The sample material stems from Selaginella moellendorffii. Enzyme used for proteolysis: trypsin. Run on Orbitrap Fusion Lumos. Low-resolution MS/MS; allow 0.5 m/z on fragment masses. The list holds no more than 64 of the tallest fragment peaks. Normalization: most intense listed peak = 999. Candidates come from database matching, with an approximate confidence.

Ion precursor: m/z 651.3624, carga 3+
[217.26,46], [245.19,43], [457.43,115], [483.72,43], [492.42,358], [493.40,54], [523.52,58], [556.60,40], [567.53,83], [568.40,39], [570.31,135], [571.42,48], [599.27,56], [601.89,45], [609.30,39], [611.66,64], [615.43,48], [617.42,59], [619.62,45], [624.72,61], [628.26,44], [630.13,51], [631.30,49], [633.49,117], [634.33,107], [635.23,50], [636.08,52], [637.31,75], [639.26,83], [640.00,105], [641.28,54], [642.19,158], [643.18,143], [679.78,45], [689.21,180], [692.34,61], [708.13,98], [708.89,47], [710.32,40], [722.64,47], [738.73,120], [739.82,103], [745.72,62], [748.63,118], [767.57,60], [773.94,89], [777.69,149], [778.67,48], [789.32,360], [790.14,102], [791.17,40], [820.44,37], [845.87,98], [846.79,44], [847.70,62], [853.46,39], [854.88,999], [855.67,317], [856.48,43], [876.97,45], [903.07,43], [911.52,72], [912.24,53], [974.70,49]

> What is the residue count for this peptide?
A total of 17 residues.

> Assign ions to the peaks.
777.69 -> y7 | 689.21 -> y12^2 | 738.73 -> y13^2 +V | 789.32 -> y14^2 +T | 854.88 -> y15^2 +M | 570.31 -> y15^3 | 245.19 -> b2 +ML | 820.44 -> b7 | 778.67 -> y7+i

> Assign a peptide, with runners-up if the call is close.
MLMTVDENLKPLPVPVR
Match confidence: very strong

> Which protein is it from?
26S proteasome non-ATPase regulatory subunit 2 homolog (SELMODRAFT_228162, D8RPE1), residues 804 to 820; it is shared, with other genes numbering 1.

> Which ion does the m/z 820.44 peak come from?
m/z 820.44 is assigned as b7, that is, the first 7 residues (MLMTVDE), charge 1+.